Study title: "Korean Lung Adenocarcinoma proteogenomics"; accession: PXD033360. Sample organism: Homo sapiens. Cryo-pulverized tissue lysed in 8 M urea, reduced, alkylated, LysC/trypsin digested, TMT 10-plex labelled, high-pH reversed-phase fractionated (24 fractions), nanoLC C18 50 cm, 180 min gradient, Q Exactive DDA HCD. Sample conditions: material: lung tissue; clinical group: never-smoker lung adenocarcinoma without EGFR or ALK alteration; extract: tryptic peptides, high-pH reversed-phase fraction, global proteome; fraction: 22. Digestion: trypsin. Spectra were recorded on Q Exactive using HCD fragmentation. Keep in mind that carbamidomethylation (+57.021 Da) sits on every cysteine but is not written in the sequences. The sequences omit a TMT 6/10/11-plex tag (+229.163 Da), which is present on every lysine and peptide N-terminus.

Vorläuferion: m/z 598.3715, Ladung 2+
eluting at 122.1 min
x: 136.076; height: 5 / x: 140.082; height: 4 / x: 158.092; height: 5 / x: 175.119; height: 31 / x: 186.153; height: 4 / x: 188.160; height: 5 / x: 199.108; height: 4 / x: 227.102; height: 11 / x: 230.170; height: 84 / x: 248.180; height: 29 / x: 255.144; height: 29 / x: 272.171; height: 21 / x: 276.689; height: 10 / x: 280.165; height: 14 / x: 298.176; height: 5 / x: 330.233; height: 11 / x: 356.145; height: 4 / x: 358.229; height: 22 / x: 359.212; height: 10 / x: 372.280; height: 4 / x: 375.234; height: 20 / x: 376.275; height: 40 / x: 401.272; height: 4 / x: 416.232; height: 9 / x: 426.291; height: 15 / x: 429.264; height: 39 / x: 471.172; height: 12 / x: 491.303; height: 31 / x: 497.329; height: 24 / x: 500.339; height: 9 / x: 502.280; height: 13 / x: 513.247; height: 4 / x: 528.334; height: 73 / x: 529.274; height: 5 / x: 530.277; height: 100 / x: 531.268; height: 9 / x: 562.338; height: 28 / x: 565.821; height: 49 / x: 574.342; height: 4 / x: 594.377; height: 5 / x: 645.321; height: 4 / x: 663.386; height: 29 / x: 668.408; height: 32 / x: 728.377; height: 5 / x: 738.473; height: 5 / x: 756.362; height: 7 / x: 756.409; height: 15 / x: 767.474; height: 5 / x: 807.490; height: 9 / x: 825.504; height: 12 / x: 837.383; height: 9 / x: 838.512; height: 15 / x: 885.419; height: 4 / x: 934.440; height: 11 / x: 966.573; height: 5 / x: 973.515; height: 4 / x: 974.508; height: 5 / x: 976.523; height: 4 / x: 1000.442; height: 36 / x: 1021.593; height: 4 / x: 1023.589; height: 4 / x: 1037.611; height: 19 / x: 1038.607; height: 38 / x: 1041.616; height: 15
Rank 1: QAVPISVPR (very high, 99%)
Modifications: only the fixed ones
Formula: C51[13C]4H95N14[15N]O14
Precursor error: -0.3 ppm
Cleavages seen: 7 of 8
Protein: Sorting nexin-27 (SNX27, Q96L92)
Protein's organism: Homo sapiens
Fragment ions:
x: 136.076; height: 5; ion: unassigned / x: 140.082; height: 4; ion: unassigned / x: 158.092; height: 5; ion: y1-NH3 / x: 175.119; height: 31; ion: y1 / x: 186.153; height: 4; ion: unassigned / x: 188.160; height: 5; ion: unassigned / x: 199.108; height: 4; ion: unassigned / x: 227.102; height: 11; ion: unassigned / x: 230.170; height: 84; ion: tag ion / x: 248.180; height: 29; ion: unassigned / x: 255.144; height: 29; ion: y2-NH3 / x: 272.171; height: 21; ion: y2 / x: 276.689; height: 10; ion: unassigned / x: 280.165; height: 14; ion: internal PIS-H2O / x: 298.176; height: 5; ion: internal PIS / x: 330.233; height: 11; ion: a1 / x: 356.145; height: 4; ion: unassigned / x: 358.229; height: 22; ion: b1 / x: 359.212; height: 10; ion: unassigned / x: 372.280; height: 4; ion: unassigned / x: 375.234; height: 20; ion: y7-H2O 2+ / x: 376.275; height: 40; ion: unassigned / x: 401.272; height: 4; ion: a2 / x: 416.232; height: 9; ion: unassigned / x: 426.291; height: 15; ion: unassigned / x: 429.264; height: 39; ion: b2 / x: 471.172; height: 12; ion: unassigned / x: 491.303; height: 31; ion: unassigned / x: 497.329; height: 24; ion: unassigned / x: 500.339; height: 9; ion: a3 / x: 502.280; height: 13; ion: unassigned / x: 513.247; height: 4; ion: unassigned / x: 528.334; height: 73; ion: b3 / x: 529.274; height: 5; ion: unassigned / x: 530.277; height: 100; ion: unassigned / x: 531.268; height: 9; ion: unassigned / x: 562.338; height: 28; ion: unassigned / x: 565.821; height: 49; ion: unassigned / x: 574.342; height: 4; ion: unassigned / x: 594.377; height: 5; ion: unassigned / x: 645.321; height: 4; ion: unassigned / x: 663.386; height: 29; ion: unassigned / x: 668.408; height: 32; ion: y6 / x: 728.377; height: 5; ion: unassigned / x: 738.473; height: 5; ion: b5 / x: 756.362; height: 7; ion: unassigned / x: 756.409; height: 15; ion: unassigned / x: 767.474; height: 5; ion: y7 / x: 807.490; height: 9; ion: b6-H2O / x: 825.504; height: 12; ion: b6 / x: 837.383; height: 9; ion: unassigned / x: 838.512; height: 15; ion: y8 / x: 885.419; height: 4; ion: unassigned / x: 934.440; height: 11; ion: unassigned / x: 966.573; height: 5; ion: unassigned / x: 973.515; height: 4; ion: unassigned / x: 974.508; height: 5; ion: unassigned / x: 976.523; height: 4; ion: unassigned / x: 1000.442; height: 36; ion: unassigned / x: 1021.593; height: 4; ion: unassigned / x: 1023.589; height: 4; ion: unassigned / x: 1037.611; height: 19; ion: unassigned / x: 1038.607; height: 38; ion: unassigned / x: 1041.616; height: 15; ion: unassigned